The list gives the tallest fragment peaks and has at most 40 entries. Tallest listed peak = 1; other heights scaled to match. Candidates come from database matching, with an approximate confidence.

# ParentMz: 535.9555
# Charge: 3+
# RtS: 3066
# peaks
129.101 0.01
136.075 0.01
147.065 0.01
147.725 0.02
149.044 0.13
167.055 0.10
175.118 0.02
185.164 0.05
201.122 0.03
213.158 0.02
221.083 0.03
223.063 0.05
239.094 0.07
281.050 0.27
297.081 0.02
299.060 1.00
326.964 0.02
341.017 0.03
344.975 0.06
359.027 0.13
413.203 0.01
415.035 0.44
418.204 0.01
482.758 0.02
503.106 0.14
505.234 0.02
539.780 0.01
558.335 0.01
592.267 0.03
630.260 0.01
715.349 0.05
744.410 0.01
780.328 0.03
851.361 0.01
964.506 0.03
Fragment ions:
* 964.506 = y9
* 482.758 = y9^2
* 539.780 = y10^2 +N
* 213.158 = b2 +VI
* 129.101 = y1-18
* 185.164 = a2
* 136.075 = immonium Y
Interpretation: VIVSENPGDYKGSLK (about even)

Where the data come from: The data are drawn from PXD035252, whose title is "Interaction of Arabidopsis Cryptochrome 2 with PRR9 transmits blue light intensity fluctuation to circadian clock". The sample was prepared from Arabidopsis thaliana. Sample details: genotype: PRR9:PRR9-GFP transgenic; material: seedlings; treatment: blue light 40 µmol m-2 s-1; time: 5 h blue light from ZT0 (ZT5); medium: MS medium with 3% sucrose; extract: GFP-Trap immunoprecipitation of PRR9-GFP, on-bead trypsin digest. Digested with trypsin. Acquired on Orbitrap Fusion Lumos with HCD.